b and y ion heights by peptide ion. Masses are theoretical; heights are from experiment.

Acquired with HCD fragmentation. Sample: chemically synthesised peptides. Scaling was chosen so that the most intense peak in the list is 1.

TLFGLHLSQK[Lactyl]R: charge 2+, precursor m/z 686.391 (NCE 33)
m/z 175.12 (0.195) [y1],
m/z 215.14 (0.395) [b2],
m/z 362.21 (0.036) [b3],
m/z 375.24 (0.056) [y2],
m/z 419.23 (0.174) [b4],
m/z 420.74 (0.541) [y6(2+)],
m/z 477.28 (0.082) [y7(2+)],
m/z 503.29 (0.101) [y3],
m/z 505.79 (0.216) [y8(2+)],
m/z 532.31 (0.034) [b5],
m/z 579.32 (0.791) [y9(2+)],
m/z 590.33 (0.699) [y4],
m/z 635.87 (0.130) [y10(2+)],
m/z 669.37 (0.136) [b6],
m/z 703.41 (0.783) [y5],
m/z 782.46 (0.071) [b7],
m/z 840.47 (1.000) [y6],
m/z 869.49 (0.014) [b8],
m/z 953.55 (0.151) [y7],
m/z 997.55 (0.017) [b9],
m/z 1010.57 (0.597) [y8],
m/z 1157.64 (0.581) [y9],
m/z 1197.66 (0.024) [b10],
m/z 1270.73 (0.010) [y10]

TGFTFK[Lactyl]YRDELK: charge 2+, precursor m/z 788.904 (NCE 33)
m/z 147.11 (1.000) [y1],
m/z 159.08 (0.151) [b2],
m/z 260.20 (0.285) [y2],
m/z 306.14 (0.231) [b3],
m/z 389.24 (0.045) [y3],
m/z 407.19 (0.138) [b4],
m/z 412.22 (0.074) [y6(2+)],
m/z 554.26 (0.098) [b5],
m/z 585.81 (0.076) [y8(2+)],
m/z 636.34 (0.151) [y9(2+)],
m/z 660.37 (0.161) [y5],
m/z 709.87 (0.076) [y10(2+)],
m/z 738.38 (0.106) [y11(2+)],
m/z 823.43 (0.360) [y6],
m/z 1023.55 (0.417) [y7],
m/z 1073.54 (0.049) [b8],
m/z 1170.62 (0.492) [y8],
m/z 1188.57 (0.140) [b9],
m/z 1271.66 (0.524) [y9],
m/z 1317.61 (0.377) [b10],
m/z 1418.73 (0.064) [y10],
m/z 1430.70 (0.128) [b11]

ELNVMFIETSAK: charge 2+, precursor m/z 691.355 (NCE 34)
m/z 147.11 (0.145) [y1],
m/z 218.15 (0.077) [y2],
m/z 243.13 (0.238) [b2],
m/z 305.18 (0.208) [y3],
m/z 357.18 (0.353) [b3],
m/z 406.23 (0.352) [y4],
m/z 456.25 (0.071) [b4],
m/z 535.27 (0.328) [y5],
m/z 587.29 (0.016) [b5],
m/z 648.36 (0.338) [y6],
m/z 734.35 (0.026) [b6],
m/z 795.42 (0.699) [y7],
m/z 926.47 (1.000) [y8],
m/z 1025.53 (0.210) [y9],
m/z 1139.58 (0.253) [y10]

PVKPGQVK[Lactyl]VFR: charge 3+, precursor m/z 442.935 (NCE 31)
m/z 175.12 (0.872) [y1],
m/z 197.13 (1.000) [b2],
m/z 304.18 (0.009) [b6(2+)],
m/z 311.19 (0.438) [y4(2+)],
m/z 322.19 (0.303) [y2],
m/z 325.22 (0.088) [b3],
m/z 353.72 (0.025) [b7(2+)],
m/z 360.72 (0.133) [y5(2+)],
m/z 421.26 (0.473) [y3],
m/z 501.79 (0.596) [y8(2+)],
m/z 503.31 (0.134) [b9(2+)],
m/z 565.84 (0.559) [y9(2+)],
m/z 607.36 (0.040) [b6],
m/z 615.37 (0.158) [y10(2+)],
m/z 621.37 (0.971) [y4],
m/z 706.42 (0.054) [b7],
m/z 720.44 (0.564) [y5],
m/z 905.52 (0.066) [y7],
m/z 1002.57 (0.406) [y8],
m/z 1005.61 (0.093) [b9]

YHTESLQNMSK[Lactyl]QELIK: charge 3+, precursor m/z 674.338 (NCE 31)
m/z 147.11 (1.000) [y1],
m/z 187.14 (0.036) [y3(2+)],
m/z 260.20 (0.325) [y2],
m/z 309.63 (0.050) [b5(2+)],
m/z 315.69 (0.032) [y5(2+)],
m/z 366.17 (0.017) [b6(2+)],
m/z 402.18 (0.138) [b3],
m/z 415.75 (0.019) [y6(2+)],
m/z 459.27 (0.032) [y7(2+)],
m/z 487.22 (0.253) [b8(2+)],
m/z 502.32 (0.175) [y4],
m/z 524.79 (0.130) [y8(2+)],
m/z 552.74 (0.030) [b9(2+)],
m/z 581.81 (0.037) [y9(2+)],
m/z 596.26 (0.076) [b10(2+)],
m/z 630.38 (0.295) [y5],
m/z 645.84 (0.054) [y10(2+)],
m/z 696.32 (0.008) [b11(2+)],
m/z 731.34 (0.333) [b6],
m/z 810.42 (0.047) [y13(2+)],
m/z 830.50 (0.210) [y6],
m/z 859.39 (0.366) [b7],
m/z 881.41 (0.031) [b14(2+)],
m/z 917.53 (0.548) [y7],
m/z 973.44 (0.227) [b8],
m/z 1048.57 (0.129) [y8],
m/z 1104.48 (0.015) [b9],
m/z 1162.61 (0.184) [y9]

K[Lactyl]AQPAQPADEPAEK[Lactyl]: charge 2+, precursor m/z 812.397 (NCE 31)
m/z 219.13 (0.023) [y1],
m/z 272.16 (0.428) [b2],
m/z 348.18 (0.074) [y2],
m/z 397.21 (0.034) [b7(2+)],
m/z 400.22 (1.000) [b3],
m/z 516.27 (0.561) [y4],
m/z 568.31 (0.177) [b5],
m/z 612.79 (0.086) [y11(2+)],
m/z 645.31 (0.123) [y5],
m/z 696.37 (0.136) [b6],
m/z 760.34 (0.114) [y6],
m/z 831.37 (0.031) [y7],
m/z 928.43 (0.903) [y8],
m/z 1056.48 (0.010) [y9],
m/z 1127.52 (0.050) [y10],
m/z 1224.57 (0.779) [y11],
m/z 1423.67 (0.048) [y13]

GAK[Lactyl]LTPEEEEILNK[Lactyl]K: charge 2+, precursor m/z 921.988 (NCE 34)
m/z 129.07 (0.052) [b2],
m/z 147.11 (0.183) [y1],
m/z 329.18 (1.000) [b3],
m/z 347.23 (0.156) [y2],
m/z 385.21 (0.091) [b7(2+)],
m/z 442.27 (0.060) [b4],
m/z 461.27 (0.173) [y3],
m/z 543.31 (0.050) [b5],
m/z 574.36 (0.137) [y4],
m/z 687.44 (0.052) [y5],
m/z 816.48 (0.048) [y6],
m/z 1300.66 (0.290) [y10],
m/z 1401.71 (0.070) [y11]

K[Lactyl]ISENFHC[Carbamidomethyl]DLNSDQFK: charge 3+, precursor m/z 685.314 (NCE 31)
m/z 147.11 (1.000) [y1],
m/z 201.12 (0.302) [b3(2+)],
m/z 294.18 (0.325) [y2],
m/z 314.21 (0.886) [b2],
m/z 401.24 (0.730) [b3],
m/z 422.24 (0.393) [y3],
m/z 464.73 (0.021) [b7(2+)],
m/z 530.28 (0.255) [b4],
m/z 537.27 (0.320) [y4],
m/z 624.30 (0.372) [y5],
m/z 644.32 (0.040) [b5],
m/z 705.81 (0.155) [y11(2+)],
m/z 738.34 (0.324) [y6],
m/z 816.85 (0.036) [b13(2+)],
m/z 851.43 (0.489) [y7],
m/z 928.45 (0.099) [b7],
m/z 1203.51 (0.037) [b9]

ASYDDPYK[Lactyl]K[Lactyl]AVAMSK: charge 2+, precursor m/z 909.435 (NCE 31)
m/z 147.11 (0.442) [y1],
m/z 159.08 (0.311) [b2],
m/z 234.14 (1.000) [y2],
m/z 322.14 (0.103) [b3],
m/z 365.19 (0.445) [y3],
m/z 436.22 (1.000) [y4],
m/z 437.17 (0.161) [b4],
m/z 503.78 (0.030) [y8(2+)],
m/z 535.29 (0.356) [y5],
m/z 552.19 (0.222) [b5],
m/z 585.32 (0.110) [y9(2+)],
m/z 606.33 (0.601) [y6],
m/z 606.77 (0.007) [b9(2+)],
m/z 633.84 (0.750) [y10(2+)],
m/z 691.36 (0.076) [y11(2+)],
m/z 806.44 (0.597) [y7],
m/z 812.31 (0.105) [b7],
m/z 830.40 (0.048) [y13(2+)],
m/z 836.38 (0.032) [b14(2+)],
m/z 873.92 (0.015) [y14(2+)],
m/z 1006.56 (0.375) [y8],
m/z 1012.43 (0.087) [b8],
m/z 1169.62 (0.180) [y9],
m/z 1212.54 (0.049) [b9],
m/z 1266.68 (0.722) [y10],
m/z 1283.58 (0.022) [b10],
m/z 1381.70 (0.140) [y11],
m/z 1453.68 (0.011) [b12],
m/z 1496.73 (0.148) [y12],
m/z 1659.79 (0.014) [y13]

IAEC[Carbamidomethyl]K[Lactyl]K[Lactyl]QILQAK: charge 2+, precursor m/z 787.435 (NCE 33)
m/z 147.11 (0.613) [y1],
m/z 185.13 (0.696) [b2],
m/z 218.15 (0.890) [y2],
m/z 314.17 (0.158) [b3],
m/z 346.21 (0.570) [y3],
m/z 459.29 (1.000) [y4],
m/z 572.38 (0.380) [y5],
m/z 700.44 (0.487) [y6],
m/z 900.55 (0.812) [y7],
m/z 1100.67 (0.451) [y8],
m/z 1460.78 (0.165) [y11]

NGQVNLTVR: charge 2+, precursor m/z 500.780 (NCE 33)
m/z 172.07 (1.000) [b2],
m/z 175.12 (0.292) [y1],
m/z 301.68 (0.021) [y5(2+)],
m/z 399.20 (0.026) [b4],
m/z 488.32 (0.008) [y4],
m/z 602.36 (0.701) [y5],
m/z 727.37 (0.089) [b7],
m/z 829.49 (0.777) [y7]

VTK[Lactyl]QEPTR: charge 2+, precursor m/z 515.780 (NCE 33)
m/z 175.12 (0.193) [y1],
m/z 201.12 (0.111) [b2],
m/z 373.22 (0.535) [y3],
m/z 415.72 (0.483) [y6(2+)],
m/z 466.25 (0.205) [y7(2+)],
m/z 502.26 (0.523) [y4],
m/z 630.32 (1.000) [y5],
m/z 830.44 (0.899) [y6],
m/z 931.48 (0.434) [y7]